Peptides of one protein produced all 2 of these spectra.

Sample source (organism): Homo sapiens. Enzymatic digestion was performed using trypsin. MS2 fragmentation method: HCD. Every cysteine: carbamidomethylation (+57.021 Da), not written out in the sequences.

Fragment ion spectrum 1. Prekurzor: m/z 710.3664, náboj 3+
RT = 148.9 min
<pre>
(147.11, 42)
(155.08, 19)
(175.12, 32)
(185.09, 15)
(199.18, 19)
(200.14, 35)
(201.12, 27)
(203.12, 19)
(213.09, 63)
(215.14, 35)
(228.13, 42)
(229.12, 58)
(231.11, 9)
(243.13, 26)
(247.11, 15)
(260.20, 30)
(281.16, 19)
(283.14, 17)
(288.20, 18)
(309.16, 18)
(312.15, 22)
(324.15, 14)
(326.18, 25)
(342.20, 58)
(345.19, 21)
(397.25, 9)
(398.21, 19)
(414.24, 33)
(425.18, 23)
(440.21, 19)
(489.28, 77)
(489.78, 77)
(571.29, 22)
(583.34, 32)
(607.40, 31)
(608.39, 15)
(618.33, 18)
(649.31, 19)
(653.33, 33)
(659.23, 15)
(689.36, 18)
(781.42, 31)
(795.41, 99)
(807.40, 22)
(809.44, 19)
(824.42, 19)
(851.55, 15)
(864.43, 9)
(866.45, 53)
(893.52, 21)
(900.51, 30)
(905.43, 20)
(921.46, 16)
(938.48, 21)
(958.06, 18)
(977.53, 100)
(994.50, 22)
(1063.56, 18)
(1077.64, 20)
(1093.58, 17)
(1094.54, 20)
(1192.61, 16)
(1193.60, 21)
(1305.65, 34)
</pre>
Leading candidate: (+43.01)-GPKVDVNAPDVQAPDWHLK, 98%
Ions assigned: 147.11 (y1+); 260.20 (y2+); 397.25 (y3+); 583.34 (y4+); 795.41 (y6+); 398.21 (y6++); 866.45 (y7+); 994.50 (y8+); 1093.58 (y9+); 1305.65 (y11+); 653.33 (y11++); 326.18 (b3+); 824.42 (b8+); 309.16 (b3-NH3+); 155.08 (b3-NH3++); 807.40 (b8-NH3+); 283.14 (int(NAP)); 312.15 (int(PDV)); 440.21 (int(PDVQ)); 649.31 (int(PDWHL))

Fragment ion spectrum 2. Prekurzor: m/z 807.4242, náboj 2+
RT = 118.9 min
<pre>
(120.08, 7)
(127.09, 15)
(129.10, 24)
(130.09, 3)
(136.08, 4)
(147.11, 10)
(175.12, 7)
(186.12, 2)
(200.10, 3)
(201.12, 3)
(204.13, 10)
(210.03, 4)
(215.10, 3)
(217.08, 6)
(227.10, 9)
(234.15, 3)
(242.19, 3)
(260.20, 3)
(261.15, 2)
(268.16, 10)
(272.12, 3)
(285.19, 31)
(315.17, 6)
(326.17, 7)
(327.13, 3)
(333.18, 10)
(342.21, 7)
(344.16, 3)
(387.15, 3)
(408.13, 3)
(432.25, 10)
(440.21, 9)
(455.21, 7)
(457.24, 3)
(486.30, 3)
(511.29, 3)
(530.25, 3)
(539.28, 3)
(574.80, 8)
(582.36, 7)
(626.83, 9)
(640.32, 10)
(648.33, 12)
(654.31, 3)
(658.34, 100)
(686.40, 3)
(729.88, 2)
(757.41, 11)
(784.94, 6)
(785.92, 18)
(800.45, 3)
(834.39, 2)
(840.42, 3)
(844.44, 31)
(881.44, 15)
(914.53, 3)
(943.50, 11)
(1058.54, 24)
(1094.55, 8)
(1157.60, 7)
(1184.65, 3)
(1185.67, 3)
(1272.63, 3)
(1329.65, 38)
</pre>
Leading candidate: (+43.01)-IKGDVDVSVPEVEGK, 95%
Ions assigned: 147.11 (y1+); 204.13 (y2+); 333.18 (y3+); 432.25 (y4+); 658.34 (y6+); 757.41 (y7+); 844.44 (y8+); 943.50 (y9+); 1058.54 (y10+); 1157.60 (y11+); 1272.63 (y12+); 1329.65 (y13+); 285.19 (b2+); 342.21 (b3+); 457.24 (b4+); 130.09 (y1-NH3+); 186.12 (y2-H2O+); 315.17 (y3-H2O+); 640.32 (y6-H2O+); 268.16 (b2-NH3+); 440.21 (b4-NH3+); 539.28 (b5-NH3+); 654.31 (b6-NH3+); 840.42 (b8-NH3+); 129.10 (a1+); 215.10 (int(DV)); 227.10 (int(PE)); 272.12 (int(GDV)); 326.17 (int(VPE)); 387.15 (int(GDVD)); 455.21 (int(PEVE))

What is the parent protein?
Neuroblast differentiation-associated protein AHNAK (AHNAK, Q09666).